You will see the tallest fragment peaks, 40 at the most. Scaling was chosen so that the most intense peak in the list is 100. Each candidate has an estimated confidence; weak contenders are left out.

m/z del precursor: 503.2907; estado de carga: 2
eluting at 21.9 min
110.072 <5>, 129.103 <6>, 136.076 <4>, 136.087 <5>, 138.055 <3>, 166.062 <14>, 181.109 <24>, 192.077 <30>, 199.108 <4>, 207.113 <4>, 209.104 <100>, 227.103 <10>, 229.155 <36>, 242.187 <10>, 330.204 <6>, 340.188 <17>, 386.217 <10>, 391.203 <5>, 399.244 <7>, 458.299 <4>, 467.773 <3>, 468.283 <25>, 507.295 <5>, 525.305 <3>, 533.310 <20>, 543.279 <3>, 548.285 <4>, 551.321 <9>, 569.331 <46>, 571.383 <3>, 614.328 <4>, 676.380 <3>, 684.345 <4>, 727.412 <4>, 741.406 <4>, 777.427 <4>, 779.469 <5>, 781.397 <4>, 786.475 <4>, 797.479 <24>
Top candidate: AHPELKTPL
Match probability: 99%
Mods: none | Formula: C46H76N12O13 | Calculated mass: 1004.5655 Da | Precursor mass error: +1.4 ppm | Intensity explained: 70% | Bond coverage: 6 of 8 | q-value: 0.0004 | Observed mass: 1004.567 Da | Termini: one end was not made by the enzyme
Fragment annotation: b2 at 209.104, int(PELKT) at 569.331, y2 at 229.155, int(PELK) at 468.283, a2 at 181.109, y7 at 797.479, int(PEL) at 340.188, int(LK) at 242.187, int(PE) at 227.103, y7^2 at 399.244, y3 at 330.204, y7-H2O at 779.469, Imm-H at 110.072, b5 at 548.285, int(TP) at 199.108, b7 at 777.427, y4 at 458.299, y5 at 571.383, y8^2 at 467.773, b6 at 676.380

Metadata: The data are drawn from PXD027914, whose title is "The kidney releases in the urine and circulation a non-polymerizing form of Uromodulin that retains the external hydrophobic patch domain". Sampled organism(s): Homo sapiens. Experimental condition: method: Orbitrap Fusion Lumos, chymotrypsin digest, EThcD. The proteins underwent chymotrypsin digestion. MS/MS fragmentation: HCD.